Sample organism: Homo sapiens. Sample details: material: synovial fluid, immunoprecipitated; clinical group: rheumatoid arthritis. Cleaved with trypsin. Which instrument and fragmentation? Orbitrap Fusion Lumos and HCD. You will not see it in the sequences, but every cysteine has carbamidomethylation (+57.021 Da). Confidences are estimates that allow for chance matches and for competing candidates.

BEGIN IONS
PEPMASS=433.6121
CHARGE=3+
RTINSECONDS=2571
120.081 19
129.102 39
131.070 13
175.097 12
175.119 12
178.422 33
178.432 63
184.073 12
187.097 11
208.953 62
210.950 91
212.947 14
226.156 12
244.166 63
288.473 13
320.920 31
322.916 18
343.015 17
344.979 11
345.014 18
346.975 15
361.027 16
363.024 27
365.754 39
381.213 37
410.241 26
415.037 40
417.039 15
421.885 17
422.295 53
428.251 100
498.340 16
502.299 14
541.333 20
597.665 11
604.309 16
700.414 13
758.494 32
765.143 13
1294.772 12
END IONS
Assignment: AGKLKFIIPSPK
Probability correct: 0.90
Monoisotopic mass: 1297.8122 Da
Precursor error: +1.8 ppm
Matched intensity: 30%
Cleavages seen: 4 of 11
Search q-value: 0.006
Taxon: Homo sapiens
Neutral mass: 1297.814 Da
Matched peaks: 244.166: y2, 428.251: y4, 541.333: y5, 498.340: b5, 758.494: b7, 129.102: y1-H2O, 226.156: y2-H2O, 410.241: y4-H2O, 120.081: b3-H2O++